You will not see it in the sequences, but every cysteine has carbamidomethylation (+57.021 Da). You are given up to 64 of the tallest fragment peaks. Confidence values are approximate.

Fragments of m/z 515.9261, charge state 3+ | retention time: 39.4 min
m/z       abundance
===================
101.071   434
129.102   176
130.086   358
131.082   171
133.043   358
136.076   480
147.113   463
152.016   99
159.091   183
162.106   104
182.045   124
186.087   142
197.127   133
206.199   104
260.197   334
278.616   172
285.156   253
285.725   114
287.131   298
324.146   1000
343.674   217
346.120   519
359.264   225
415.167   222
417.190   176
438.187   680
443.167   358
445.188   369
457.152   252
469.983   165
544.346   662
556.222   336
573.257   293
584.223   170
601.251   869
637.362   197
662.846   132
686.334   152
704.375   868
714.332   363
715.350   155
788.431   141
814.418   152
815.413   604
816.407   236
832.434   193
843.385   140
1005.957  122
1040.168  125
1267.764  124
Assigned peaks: y_1+ +K at 147.113; y_2+ +I at 260.197; y_3+ +V at 359.264; y_5+ +GQ at 544.346; y_6+ +C at 704.375; y_7+ +Q at 832.434; b_2+ +WH at 324.146; b_3+ +N at 438.187; b_4+ +Y at 601.251; b_5+ +L at 714.332; y_1-H2O+ at 129.102; y_1-NH3+ at 130.086; y_7-NH3+ at 815.413; b_4-NH3+ at 584.223; a_4+ at 573.257; internal GQ at 186.087; internal GQV at 285.156; internal QCG at 346.120; internal CGQV at 445.188; Imm-Q at 101.071; Imm-C(cam) at 133.043; Imm-Y at 136.076; Imm-W at 159.091
Sequences that fit:
1. WHNYLQCGQVIK (firm)
Modified residues: only the fixed ones
Elemental formula: C70H104N20O18S
Error: +0.4 ppm
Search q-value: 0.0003

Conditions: For digestion, trypsin was used. Instrument and fragmentation method: Q Exactive, HCD.